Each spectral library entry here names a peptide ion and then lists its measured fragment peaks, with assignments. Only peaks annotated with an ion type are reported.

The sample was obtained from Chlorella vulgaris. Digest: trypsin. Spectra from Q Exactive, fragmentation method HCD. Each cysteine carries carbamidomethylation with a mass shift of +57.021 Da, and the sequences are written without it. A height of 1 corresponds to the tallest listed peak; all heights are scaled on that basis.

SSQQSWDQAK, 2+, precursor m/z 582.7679
101.071 (1.00) [immonium Q]
129.103 (0.46) [y1-18]
130.087 (0.31) [y1-17]
147.077 (0.41) [a2]
147.113 (0.41) [y1]
157.061 (0.33) [b2-18]
159.092 (0.14) [immonium W]
175.072 (0.29) [b2]
218.151 (0.25) [y2]
285.120 (0.17) [b3-18]
329.181 (0.21) [y3-17]
346.208 (0.21) [y3]
461.235 (0.34) [y4]
486.732 (0.26) [y8-18^2]
647.316 (0.31) [y5]
734.349 (0.65) [y6]
845.384 (0.35) [y7-17]
862.414 (0.22) [y7]
973.436 (0.18) [y8-17]
Certainty: 0.99

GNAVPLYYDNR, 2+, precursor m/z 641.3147
136.076 (0.05) [immonium Y]
155.045 (0.09) [b2-17]
158.092 (0.02) [y1-17]
172.072 (0.72) [b2]
175.119 (0.08) [y1]
183.149 (0.11) [internal-PL-28]
211.144 (0.09) [internal-PL]
215.114 (0.05) [a3]
225.099 (0.04) [b3-18]
243.109 (0.91) [b3]
272.135 (0.05) [y2-17]
289.162 (0.30) [y2]
314.182 (0.08) [a4]
342.177 (0.05) [b4]
374.208 (0.05) [internal-PLY]
404.189 (0.02) [y3]
470.731 (0.04) [y7^2]
567.250 (0.05) [y4]
652.293 (0.03) [internal-PLYYD]
730.313 (0.12) [y5]
843.398 (0.06) [y6]
922.443 (0.02) [y7-18]
923.428 (0.04) [y7-17]
940.451 (1.00) [y7]
1039.512 (0.02) [y8]
Certainty: 0.99